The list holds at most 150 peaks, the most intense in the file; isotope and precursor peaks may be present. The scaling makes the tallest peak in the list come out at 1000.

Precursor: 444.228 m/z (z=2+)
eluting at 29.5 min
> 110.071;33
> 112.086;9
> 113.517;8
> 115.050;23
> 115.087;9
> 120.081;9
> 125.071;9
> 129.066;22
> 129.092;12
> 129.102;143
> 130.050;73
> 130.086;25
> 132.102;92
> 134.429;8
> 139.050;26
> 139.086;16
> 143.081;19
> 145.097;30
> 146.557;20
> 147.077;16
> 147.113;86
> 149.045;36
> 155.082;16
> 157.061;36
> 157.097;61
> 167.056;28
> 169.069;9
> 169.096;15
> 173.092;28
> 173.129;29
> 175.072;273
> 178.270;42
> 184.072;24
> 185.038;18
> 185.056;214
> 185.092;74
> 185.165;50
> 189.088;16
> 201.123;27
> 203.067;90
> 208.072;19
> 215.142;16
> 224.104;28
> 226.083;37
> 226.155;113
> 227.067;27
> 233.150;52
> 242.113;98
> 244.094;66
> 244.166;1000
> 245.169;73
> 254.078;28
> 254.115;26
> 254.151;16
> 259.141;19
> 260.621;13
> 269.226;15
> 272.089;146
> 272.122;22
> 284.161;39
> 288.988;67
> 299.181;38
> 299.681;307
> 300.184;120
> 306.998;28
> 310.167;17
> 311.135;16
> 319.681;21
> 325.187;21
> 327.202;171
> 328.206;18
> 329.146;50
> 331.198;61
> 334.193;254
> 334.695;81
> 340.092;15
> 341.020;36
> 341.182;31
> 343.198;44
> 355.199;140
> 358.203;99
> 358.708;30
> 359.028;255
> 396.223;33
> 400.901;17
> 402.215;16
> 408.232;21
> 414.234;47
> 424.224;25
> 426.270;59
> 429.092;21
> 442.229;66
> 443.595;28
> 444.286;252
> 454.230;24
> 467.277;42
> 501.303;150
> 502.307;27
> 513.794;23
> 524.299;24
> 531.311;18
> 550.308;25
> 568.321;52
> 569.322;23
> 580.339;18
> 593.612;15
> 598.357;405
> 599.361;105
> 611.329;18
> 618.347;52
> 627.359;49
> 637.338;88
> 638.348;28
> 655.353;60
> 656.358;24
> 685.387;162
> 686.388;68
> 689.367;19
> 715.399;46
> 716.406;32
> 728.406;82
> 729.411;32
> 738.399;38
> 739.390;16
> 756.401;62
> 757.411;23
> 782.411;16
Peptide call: DSSPSGIPK - 98%
Modified residues: none
Monoisotopic mass: 886.4396 Da
Bond coverage: 5 of 8
Taxon: Homo sapiens
Stretches of unproven order: D1-S2, S5-I7
Identified fragments:
- y1-H2O, 129.102
- y1-NH3, 130.086
- y1, 147.113
- int SP-CO, 157.097
- a2, 175.072
- b2-H2O, 185.056
- int SP, 185.092
- b2, 203.067
- int PSG-H2O, 224.104
- y2-H2O, 226.155
- int PSG, 242.113
- y2, 244.166
- y2 isotope, 245.169
- int SSP-H2O, 254.115
- b3-H2O, 272.089
- int SSP, 272.122
- y6++, 299.681
- y6++ isotope, 300.184
- int SPSG, 329.146
- y7-H2O++, 334.193
- y7-H2O++ isotope, 334.695
- y7++, 343.198
- int PSGI, 355.199
- y5, 501.303
- y5 isotope, 502.307
- y6, 598.357
- y6 isotope, 599.361
- y7, 685.387
- y7 isotope, 686.388

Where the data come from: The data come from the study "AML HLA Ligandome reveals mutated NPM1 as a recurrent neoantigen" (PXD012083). Organism: Homo sapiens. The sample: clinical group: acute myeloid leukemia; extract: HLA-bound peptides (immunoprecipitation). The spectra come from peptides that were not subjected to protease digestion. The fragments were produced by HCD.